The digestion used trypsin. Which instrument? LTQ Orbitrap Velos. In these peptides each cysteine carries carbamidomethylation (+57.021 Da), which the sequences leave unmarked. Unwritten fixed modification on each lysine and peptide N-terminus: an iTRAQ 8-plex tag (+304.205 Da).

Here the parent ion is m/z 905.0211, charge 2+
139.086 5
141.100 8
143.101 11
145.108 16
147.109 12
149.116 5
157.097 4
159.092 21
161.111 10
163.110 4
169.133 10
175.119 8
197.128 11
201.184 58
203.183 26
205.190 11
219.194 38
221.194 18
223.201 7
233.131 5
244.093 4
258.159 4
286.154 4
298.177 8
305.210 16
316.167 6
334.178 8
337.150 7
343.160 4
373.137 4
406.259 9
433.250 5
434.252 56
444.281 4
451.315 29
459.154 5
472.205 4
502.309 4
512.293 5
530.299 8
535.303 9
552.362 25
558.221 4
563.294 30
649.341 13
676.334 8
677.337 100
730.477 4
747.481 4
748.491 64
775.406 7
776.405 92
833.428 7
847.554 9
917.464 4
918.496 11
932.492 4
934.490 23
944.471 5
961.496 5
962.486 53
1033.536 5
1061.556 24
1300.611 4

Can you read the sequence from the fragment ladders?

The 2+ precursor at m/z 905.0211 corresponds to a neutral mass of 1808.028 Da.

With water plus a proton (19.018) as the starting point, the y ladder from the C-terminus reads:
y1 451.315: +432.297 = K(+304.21)
y2 552.362: +101.047 = T
y4 748.491: +196.129 = a gap that fits P + V (order open)
y5 847.554: +99.063 = V
Delta (MH+ - last y): 961.48 = an unresolved gap

The b-ion series, read from the N-terminus, with a start of 1.007 (one proton):
b1 434.252: +433.245 = E with the terminal +304.21
b2 563.294: +129.042 = E
b3 677.337: +114.043 = N
b4 776.405: +99.068 = V
b5 962.486: +186.081 = W
b6 1061.556: +99.070 = V

So far the sequence reads EENVWV{196.129}TK, with masses in place of the unread parts.

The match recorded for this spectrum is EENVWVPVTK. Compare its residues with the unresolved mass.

196.129: PV, 196.121 by calculation
Calculated mass 1808.029 Da; observed 1808.028 Da.

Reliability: 0.99
Fragment matches:
677.337 → b3
776.405 → b4
748.491 → y4
434.252 → b1
962.486 → b5
563.294 → b2
451.315 → y1
552.362 → y2
1061.556 → b6
934.490 → a5
159.092 → imm(W)
305.210 → cleaved tag
649.341 → a3
197.128 → int. VP
169.133 → int. VP-CO
406.259 → a1
847.554 → y5
535.303 → a2
298.177 → int. PVT
944.471 → b5-H2O
244.093 → int. EN
343.160 → int. ENV
730.477 → y4-H2O
258.159 → int. VW-CO
286.154 → int. VW